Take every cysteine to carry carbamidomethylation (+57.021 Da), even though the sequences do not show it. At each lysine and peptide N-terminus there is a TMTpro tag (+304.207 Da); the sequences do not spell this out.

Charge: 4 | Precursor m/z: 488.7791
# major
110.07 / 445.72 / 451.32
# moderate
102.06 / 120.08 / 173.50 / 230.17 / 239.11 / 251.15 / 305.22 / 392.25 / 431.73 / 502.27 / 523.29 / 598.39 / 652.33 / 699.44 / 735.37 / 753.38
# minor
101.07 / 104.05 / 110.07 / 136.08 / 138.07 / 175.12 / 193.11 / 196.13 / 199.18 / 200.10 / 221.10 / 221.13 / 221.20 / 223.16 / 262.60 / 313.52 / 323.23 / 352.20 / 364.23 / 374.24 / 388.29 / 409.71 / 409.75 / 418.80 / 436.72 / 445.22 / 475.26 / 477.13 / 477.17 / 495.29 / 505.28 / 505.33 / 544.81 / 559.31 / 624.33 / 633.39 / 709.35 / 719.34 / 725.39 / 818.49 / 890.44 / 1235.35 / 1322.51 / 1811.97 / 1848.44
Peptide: SMETHIIHTFK [firm]
Modifications: only the fixed ones
Elemental formula: C76[13C]14H144N18[15N]4O23S
Calculated monoisotopic mass: 1951.0846 Da
Error: +1.4 ppm
Explained intensity: 73%
Bonds covered: 9 of 10
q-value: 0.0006
Taxon: Mus musculus
Residues whose order the peaks leave open: I7-H8
Peak labels:
  451.32 y1
  598.39 y2
  699.44 y3
  392.25 b1
  523.29 b2
  652.33 b3
  753.38 b4
  890.44 b5
  445.72 b5 2+
  502.27 b6 2+
  818.49 y4-H2O
  409.75 y4-H2O 2+
  505.28 b2-H2O
  735.37 b4-H2O
  436.72 b5-H2O 2+
  495.29 a2
  624.33 a3
  725.39 a4
  221.10 TH-H2O internal
  223.16 HI-CO internal
  239.11 TH internal
  251.15 HI internal
  352.20 THI internal
  364.23 HII internal
  102.06 Imm-E
  104.05 Imm-M
  110.07 Imm-H
  120.08 Imm-F
  305.22 tag ion

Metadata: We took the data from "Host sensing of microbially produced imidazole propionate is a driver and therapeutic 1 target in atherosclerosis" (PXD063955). Sampled organism(s): Mus musculus. Proteins were digested with trypsin. Fragmentation was carried out by HCD, with Orbitrap Fusion as the instrument.